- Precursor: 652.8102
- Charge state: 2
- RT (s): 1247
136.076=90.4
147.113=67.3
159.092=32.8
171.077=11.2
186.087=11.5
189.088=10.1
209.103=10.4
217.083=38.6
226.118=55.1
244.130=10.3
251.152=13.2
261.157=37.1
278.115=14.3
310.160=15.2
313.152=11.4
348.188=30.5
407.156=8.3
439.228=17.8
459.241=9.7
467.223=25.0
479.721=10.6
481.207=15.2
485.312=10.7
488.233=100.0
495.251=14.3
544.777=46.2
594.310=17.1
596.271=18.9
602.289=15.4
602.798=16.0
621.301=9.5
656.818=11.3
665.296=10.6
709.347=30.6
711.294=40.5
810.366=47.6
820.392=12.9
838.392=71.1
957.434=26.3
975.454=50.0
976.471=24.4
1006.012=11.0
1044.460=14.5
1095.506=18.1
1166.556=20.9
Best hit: TDIHEDVFSNK
Certainty: 99%
Chemical formula: C56H85N15O21
Monoisotopic mass: 1303.6044 Da
Precursor error: +1.1 ppm
Share of listed intensity explained: 65%
Bonds covered: 10 of 10
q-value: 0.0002
Order not shown by the fragments: none
Assignments: 147.113 -> y1, 189.088 -> a2, 217.083 -> b2, 244.130 -> y2-NH3, 251.152 -> internal IH, 261.157 -> y2, 348.188 -> y3, 439.228 -> a4, 467.223 -> b4, 479.721 -> y8-NH3(2+), 481.207 -> internal HEDV, 488.233 -> y8(2+), 495.251 -> y4, 544.777 -> y9(2+), 596.271 -> b5, 602.289 -> y10(2+), 709.347 -> y6, 711.294 -> b6, 810.366 -> b7, 820.392 -> y7-H2O, 838.392 -> y7, 957.434 -> b8, 975.454 -> y8, 1044.460 -> b9

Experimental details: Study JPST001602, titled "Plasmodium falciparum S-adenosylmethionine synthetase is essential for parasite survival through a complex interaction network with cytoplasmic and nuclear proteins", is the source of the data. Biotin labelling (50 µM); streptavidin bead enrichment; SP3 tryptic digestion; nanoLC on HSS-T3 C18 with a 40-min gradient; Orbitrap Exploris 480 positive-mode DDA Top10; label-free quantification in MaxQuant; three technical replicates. Sample conditions: organism: Plasmodium falciparum; strain: NF54; extract: streptavidin pull-down of biotinylated proteins; method: nanoLC-MS/MS Orbitrap Exploris 480 DDA positive mode. The sample was digested using trypsin. The experiment used HCD for fragmentation.